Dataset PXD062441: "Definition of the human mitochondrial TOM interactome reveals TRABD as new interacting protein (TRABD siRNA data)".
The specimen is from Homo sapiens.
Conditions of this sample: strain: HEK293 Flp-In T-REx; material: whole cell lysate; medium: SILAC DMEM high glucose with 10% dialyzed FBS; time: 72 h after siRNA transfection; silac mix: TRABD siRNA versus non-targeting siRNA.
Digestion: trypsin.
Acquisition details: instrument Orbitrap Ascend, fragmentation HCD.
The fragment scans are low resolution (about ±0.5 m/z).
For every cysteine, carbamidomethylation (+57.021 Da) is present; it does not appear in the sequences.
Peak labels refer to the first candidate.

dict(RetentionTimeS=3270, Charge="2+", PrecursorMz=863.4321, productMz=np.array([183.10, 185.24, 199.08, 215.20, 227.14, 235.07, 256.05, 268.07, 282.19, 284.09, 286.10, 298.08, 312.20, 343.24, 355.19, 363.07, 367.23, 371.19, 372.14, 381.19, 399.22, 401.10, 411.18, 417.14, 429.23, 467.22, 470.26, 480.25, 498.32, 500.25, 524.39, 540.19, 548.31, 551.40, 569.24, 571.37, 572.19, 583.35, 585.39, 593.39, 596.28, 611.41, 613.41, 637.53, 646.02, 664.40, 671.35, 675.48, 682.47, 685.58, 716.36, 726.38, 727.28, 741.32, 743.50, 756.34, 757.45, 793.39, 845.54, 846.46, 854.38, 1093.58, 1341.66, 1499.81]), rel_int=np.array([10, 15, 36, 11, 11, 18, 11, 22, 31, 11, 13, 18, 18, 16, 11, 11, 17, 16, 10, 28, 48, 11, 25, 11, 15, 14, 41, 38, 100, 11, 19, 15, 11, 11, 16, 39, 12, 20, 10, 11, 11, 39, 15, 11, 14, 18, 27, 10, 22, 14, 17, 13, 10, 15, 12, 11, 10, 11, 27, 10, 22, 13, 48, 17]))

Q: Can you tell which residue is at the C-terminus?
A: K, lysine.

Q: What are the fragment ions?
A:
199.08 → a2
227.14 → b2
256.05 → y2 or a3
284.09 → b3
367.23 → b4-H2O
571.37 → y5
572.19 → y5 isotope
583.35 → b6
671.35 → y11^2
854.38 → p-H2O^2
1341.66 → y11
1499.81 → y13

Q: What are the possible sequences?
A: LLGTPTEEQWPSMTK(+8)
Match confidence: 0.99

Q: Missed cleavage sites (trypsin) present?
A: Zero.

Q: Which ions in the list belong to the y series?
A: y5, y11 and y13.